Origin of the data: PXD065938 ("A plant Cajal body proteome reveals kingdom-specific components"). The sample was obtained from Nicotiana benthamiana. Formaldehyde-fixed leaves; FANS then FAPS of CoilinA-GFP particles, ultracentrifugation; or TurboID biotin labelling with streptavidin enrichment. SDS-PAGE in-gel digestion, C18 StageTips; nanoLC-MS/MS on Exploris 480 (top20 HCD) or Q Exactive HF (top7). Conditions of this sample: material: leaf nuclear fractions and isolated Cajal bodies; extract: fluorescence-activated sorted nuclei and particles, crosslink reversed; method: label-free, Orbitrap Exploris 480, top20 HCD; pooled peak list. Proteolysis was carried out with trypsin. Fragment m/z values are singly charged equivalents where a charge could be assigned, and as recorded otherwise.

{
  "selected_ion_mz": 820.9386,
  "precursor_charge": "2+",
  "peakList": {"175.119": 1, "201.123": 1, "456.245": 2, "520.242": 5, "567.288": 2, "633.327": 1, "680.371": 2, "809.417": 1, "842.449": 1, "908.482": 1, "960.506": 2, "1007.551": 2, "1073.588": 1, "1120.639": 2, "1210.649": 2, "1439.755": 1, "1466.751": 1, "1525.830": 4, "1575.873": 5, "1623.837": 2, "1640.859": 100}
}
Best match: SITQHIEVVLPM(ox)EK as its M+1 isotope 90%
Share of listed intensity explained: 19%
Precursor neutral mass: 1639.863 Da (M+1 peak)
Residues whose order the peaks leave open: S1-I2, T3-Q4, P11-K14
Identified fragments:
ion	m/z
b2	201.123
y4-64	456.245
y4	520.242
b5	567.288
y5	633.327
b6	680.371
b7	809.417
b8	908.482
y8	960.506
b9	1007.551
y9	1073.588
b10	1120.639
y10	1210.649
y12	1439.755